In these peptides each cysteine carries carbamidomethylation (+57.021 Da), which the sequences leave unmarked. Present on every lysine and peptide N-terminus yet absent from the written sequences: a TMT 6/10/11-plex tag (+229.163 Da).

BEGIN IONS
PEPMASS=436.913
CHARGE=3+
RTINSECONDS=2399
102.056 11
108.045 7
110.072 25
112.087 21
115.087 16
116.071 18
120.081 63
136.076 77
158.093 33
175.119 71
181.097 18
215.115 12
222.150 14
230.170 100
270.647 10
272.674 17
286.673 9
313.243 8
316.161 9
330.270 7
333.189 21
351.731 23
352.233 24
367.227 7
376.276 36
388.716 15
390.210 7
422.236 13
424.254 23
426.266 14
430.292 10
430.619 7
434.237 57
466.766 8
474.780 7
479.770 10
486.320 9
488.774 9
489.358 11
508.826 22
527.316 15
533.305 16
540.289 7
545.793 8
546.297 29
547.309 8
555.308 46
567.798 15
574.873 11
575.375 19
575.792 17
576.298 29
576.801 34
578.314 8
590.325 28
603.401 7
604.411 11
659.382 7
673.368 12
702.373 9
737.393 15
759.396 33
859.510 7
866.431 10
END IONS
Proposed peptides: {"GREFGVTTGR": "99%"}
Monoisotopic mass: 1307.7149 Da
Explained intensity: 49%
Bond coverage: 7 of 9
Protein's organism: Mus musculus
Measured neutral mass: 1307.717 Da
Marked peaks:
y1	175.119
y3	333.189
y4	434.237
y5	533.305
y6	590.325
y7	737.393
y8	866.431
b2²⁺	222.150
b3²⁺	286.673
b5²⁺	388.716
b7²⁺	488.774
y1-NH3	158.093
y2-NH3	215.115
y3-NH3	316.161
b2-NH3	426.266
b3-NH3	555.308
b4-NH3	702.373
b5-NH3	759.396
b7-H2O²⁺	479.770
immonium E	102.056
immonium R-NH3	112.087
immonium F	120.081
whole tag	230.170

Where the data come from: In terms of species, the sample is from Mus musculus. The study asks how loss of the tRNA-modifying Elongator subunit Elp3 changes the proteome of mouse bone marrow myeloid progenitors. Three pooled control (Elp3fl/fl) and three Elp3-deficient (Elp3fl/fl vav-iCre) samples were labelled with TMT 6-plex, combined and analysed together. The sample: material: bone marrow myeloid progenitor cells (Lineage- Sca1- Kit+); genotypes mixed: control (Elp3 floxed) and Elp3-deficient (Elp3 floxed vav-iCre), 3 each. Digestion was done with trypsin. The mass spectrometer used for acquisition was Q Exactive.